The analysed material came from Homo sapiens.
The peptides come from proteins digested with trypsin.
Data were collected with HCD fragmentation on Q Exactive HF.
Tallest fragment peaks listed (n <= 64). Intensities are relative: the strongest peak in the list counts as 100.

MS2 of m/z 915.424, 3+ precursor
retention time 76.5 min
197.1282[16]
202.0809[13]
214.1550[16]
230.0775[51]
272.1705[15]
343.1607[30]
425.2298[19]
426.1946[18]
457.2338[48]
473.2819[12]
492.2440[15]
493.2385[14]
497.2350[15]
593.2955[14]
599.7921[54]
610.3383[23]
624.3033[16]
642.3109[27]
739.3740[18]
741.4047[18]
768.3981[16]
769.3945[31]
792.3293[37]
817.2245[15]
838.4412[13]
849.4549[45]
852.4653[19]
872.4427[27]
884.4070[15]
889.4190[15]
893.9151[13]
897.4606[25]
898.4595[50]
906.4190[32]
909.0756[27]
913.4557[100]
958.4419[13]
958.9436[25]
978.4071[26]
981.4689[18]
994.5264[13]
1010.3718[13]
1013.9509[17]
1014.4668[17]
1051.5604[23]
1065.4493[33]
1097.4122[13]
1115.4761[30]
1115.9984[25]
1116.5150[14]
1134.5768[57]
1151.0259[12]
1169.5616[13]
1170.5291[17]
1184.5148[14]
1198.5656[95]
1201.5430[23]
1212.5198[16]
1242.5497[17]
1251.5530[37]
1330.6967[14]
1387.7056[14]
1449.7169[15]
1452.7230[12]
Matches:
#1 NDITAWQEC(pam)VNNSM(ox)AQLEHQAVR | doubtful, 35%
#2 something else | leaning, 65%
Precursor neutral mass: 2743.250 Da
Assigned peaks:
202.0809,a2
230.0775,b2
343.1607,b3
426.1946,b4-18
473.2819,y4
497.2350,b5-18
599.7921,y10^2+
610.3383,y5
739.3740,y6
852.4653,y7
893.9151,y15^2+
1013.9509,y17-17^2+
1051.5604,y9
1151.0259,y19^2+
1201.5430,y20^2+
1449.7169,y13-64